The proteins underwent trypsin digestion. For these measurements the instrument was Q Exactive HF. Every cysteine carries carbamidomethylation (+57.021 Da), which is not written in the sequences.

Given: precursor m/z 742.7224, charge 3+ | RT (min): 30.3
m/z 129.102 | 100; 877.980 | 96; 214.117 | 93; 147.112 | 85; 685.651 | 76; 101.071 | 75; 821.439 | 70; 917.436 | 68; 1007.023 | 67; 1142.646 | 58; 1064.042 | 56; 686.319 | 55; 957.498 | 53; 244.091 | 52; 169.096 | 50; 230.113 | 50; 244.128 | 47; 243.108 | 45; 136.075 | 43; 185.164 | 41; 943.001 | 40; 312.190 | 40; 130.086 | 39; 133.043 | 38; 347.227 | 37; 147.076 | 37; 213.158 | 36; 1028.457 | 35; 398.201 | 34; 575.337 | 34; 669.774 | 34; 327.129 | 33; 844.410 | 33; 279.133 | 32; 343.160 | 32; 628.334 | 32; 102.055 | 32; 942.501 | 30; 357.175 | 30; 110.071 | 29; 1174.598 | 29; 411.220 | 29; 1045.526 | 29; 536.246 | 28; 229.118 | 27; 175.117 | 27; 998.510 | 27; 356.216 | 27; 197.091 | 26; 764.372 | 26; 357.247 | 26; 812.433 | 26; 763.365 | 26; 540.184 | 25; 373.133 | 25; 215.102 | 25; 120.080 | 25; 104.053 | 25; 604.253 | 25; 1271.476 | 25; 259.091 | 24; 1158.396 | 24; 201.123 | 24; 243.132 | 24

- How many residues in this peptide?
  Its length is 19 residues.

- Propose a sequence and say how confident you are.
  {"VNEELEQNKPNKLDLDTVK": 0.99}

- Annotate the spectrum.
  imm Q = 101.071, imm E = 102.055, y1-H2O = 129.102, y1-NH3 = 130.086, y1 = 147.112, b2-NH3 = 197.091, b2 = 214.117, b3 = 343.160, y3 = 347.227, internal NEE = 373.133, y5 = 575.337, y14-H2O²⁺ = 812.433, y14²⁺ = 821.439, y15²⁺ = 877.980, y16²⁺ = 942.501, y16²⁺ isotope = 943.001, y17-NH3²⁺ = 998.510, y17²⁺ = 1007.023, y18²⁺ = 1064.042